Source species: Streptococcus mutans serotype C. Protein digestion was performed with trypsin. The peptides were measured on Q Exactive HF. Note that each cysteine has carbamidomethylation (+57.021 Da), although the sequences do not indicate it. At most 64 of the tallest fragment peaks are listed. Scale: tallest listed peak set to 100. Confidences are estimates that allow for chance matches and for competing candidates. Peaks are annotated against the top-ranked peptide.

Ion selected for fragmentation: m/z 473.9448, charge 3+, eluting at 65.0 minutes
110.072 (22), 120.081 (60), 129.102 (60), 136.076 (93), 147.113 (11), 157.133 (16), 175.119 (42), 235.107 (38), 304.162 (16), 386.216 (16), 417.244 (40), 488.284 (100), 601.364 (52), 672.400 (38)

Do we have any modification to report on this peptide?
No modifications to list.

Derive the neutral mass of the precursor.
It comes to 1418.813 Da, via (m/z − 1.00728) × 3.

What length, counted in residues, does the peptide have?
Number of residues: 12.

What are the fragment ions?
y1 (175.119) | y2 (304.162) | y3 (417.244) | y4 (488.284) | y5 (601.364) | y6 (672.400) | int. YA (235.107) | imm(Y) (136.076)

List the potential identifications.
TKEIIYALALER (98%)

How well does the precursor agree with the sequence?
The calculated m/z is 473.9450, so the error is -0.5 ppm.